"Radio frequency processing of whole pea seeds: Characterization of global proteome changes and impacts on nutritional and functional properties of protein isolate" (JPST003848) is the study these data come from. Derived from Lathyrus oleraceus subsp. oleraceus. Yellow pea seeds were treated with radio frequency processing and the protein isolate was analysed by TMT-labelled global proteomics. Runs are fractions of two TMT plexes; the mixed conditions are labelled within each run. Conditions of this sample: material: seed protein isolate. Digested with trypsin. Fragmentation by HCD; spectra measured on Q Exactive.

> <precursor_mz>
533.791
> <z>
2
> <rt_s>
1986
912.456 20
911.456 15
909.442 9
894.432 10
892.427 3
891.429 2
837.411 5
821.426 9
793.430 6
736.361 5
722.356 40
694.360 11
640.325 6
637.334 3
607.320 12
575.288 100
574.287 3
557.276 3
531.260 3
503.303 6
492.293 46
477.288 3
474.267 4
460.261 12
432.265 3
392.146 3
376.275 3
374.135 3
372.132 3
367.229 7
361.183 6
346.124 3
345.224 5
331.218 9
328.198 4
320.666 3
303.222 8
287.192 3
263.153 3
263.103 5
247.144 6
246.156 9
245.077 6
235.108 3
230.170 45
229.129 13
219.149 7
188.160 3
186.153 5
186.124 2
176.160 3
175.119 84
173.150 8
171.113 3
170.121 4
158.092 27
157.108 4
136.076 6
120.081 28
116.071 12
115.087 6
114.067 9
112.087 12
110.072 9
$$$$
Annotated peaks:
immonium R-NH3: 112.09
immonium F: 120.08
y1-H2O: 157.11
y1-NH3: 158.09
int VA: 171.11
y1: 175.12
int FV-CO: 219.15
y2-NH3: 229.13
whole tag: 230.17
int DF-CO: 235.11
int ED: 245.08
y2: 246.16
int FV: 247.14
int DF: 263.10
a1: 303.22
y3-NH3: 328.20
b1: 331.22
y3: 345.22
int EDF-H2O: 374.14
int EDF: 392.15
a2: 432.27
b2: 460.26
y4: 492.29
b3-H2O: 557.28
b3: 575.29
y5: 607.32
a4: 694.36
b4: 722.36
y6: 736.36
a5: 793.43
b5: 821.43
Ranking:
  [TMT6plex]-TEDFVAR (99%)
Modifications: a TMT 6/10/11-plex tag on the N-terminus
Calculated mass: 1065.5658 Da
Intensity explained: 74%
Cleavages seen: 6 of 6
From protein: Enoyl reductase (ER) domain-containing protein (KIW84_015518, A0A9D5BR15)
Location: 212-218
Observed mass: 1065.567 Da